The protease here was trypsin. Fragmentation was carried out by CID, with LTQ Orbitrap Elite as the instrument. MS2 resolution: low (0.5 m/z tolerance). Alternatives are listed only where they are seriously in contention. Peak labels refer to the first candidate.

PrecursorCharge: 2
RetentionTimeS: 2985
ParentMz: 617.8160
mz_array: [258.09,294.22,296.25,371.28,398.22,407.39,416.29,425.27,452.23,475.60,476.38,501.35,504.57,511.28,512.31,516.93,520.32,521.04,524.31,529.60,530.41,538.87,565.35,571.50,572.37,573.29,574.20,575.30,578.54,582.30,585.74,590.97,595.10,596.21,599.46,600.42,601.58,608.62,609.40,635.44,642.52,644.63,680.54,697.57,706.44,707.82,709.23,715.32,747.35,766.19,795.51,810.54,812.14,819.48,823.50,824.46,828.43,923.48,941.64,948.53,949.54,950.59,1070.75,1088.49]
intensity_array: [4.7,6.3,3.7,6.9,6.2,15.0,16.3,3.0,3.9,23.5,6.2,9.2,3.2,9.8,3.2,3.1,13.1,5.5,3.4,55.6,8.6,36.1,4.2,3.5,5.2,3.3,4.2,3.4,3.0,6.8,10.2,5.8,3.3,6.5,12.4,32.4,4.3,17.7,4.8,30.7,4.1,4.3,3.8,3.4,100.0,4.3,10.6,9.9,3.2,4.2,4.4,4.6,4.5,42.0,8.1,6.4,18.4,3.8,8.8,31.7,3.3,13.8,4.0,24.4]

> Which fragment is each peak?
706.44 y6, 819.48 y7, 538.87 y9++, 600.42 b6, 948.53 y8, 635.44 y5, 1088.49 b10, 828.43 b8, 416.29 b4, 407.39 y3, 520.32 y4, 715.32 b7, 511.28 b5-H2O, 501.35 a5, 941.64 b9, 582.30 b6-H2O, 294.22 y2, 398.22 b4-H2O, 572.37 a6, 810.54 b8-H2O, 601.58 b6 13C, 923.48 b9-H2O, 949.54 y8 13C

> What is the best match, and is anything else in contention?
- SAQELADIIM(ox)K (fairly high, 90%)

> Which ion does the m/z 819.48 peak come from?
The ion at m/z 819.48 is y7, corresponding to the last 7 residues (LADIIMK), charge 1+.

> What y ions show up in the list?
y2, y3, y4, y5, y6, y7, y8 and y9.

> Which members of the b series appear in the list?
b4, b6, b7, b8, b9 and b10.

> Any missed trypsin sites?
Zero missed sites.